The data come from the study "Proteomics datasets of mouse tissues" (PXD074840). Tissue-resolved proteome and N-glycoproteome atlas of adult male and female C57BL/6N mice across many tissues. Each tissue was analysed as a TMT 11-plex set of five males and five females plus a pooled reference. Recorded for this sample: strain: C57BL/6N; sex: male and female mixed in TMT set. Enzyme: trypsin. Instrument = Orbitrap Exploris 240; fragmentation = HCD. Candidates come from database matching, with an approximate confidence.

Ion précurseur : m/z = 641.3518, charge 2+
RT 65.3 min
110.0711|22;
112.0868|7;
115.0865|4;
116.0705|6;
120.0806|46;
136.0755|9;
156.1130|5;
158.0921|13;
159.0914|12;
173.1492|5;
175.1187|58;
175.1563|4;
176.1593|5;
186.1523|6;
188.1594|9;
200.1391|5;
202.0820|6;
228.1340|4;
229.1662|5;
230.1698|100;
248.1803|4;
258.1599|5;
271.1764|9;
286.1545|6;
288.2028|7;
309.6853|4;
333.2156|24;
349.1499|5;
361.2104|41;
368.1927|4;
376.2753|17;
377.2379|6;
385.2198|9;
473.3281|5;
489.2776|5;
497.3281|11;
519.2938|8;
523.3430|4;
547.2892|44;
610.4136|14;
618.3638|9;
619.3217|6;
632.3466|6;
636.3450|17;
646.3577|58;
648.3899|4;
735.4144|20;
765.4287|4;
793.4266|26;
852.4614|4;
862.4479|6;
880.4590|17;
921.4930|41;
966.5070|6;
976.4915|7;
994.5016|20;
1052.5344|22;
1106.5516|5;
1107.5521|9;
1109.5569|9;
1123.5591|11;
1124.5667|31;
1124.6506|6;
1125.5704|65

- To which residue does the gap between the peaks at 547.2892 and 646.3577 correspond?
  Here the gap is 99.0685, a match for valine (V) with its residue mass of 99.0684.

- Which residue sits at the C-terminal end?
  Arginine (R).

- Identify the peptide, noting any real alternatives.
  [TMT6plex]-MWVFSNLR (prob. 99%)

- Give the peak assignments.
  112.0868,imm. R-NH3
120.0806,imm. F
158.0921,y1-NH3
159.0914,imm. W
175.1187,y1
200.1391,int NL-CO
202.0820,int SN
228.1340,int NL
230.1698,intact tag
258.1599,int WV-CO
271.1764,y2-NH3
286.1545,int WV
288.2028,y2
333.2156,a1
349.1499,int FSN
361.2104,b1
385.2198,y3-NH3
489.2776,y4
519.2938,a2
547.2892,b2
618.3638,a3
619.3217,y5-NH3
632.3466,precursor-H2O++
636.3450,y5
646.3577,b3
735.4144,y6
765.4287,a4
793.4266,b4
852.4614,a5
862.4479,b5-H2O
880.4590,b5
921.4930,y7
966.5070,a6
976.4915,b6-H2O
994.5016,b6

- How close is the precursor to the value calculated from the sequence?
  Using the theoretical m/z of 641.3524, one obtains an error of -0.9 ppm.

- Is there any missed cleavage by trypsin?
  None present.

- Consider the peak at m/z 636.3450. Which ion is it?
  What appears at m/z 636.3450 is y5, namely the last 5 residues (FSNLR), charge 1+.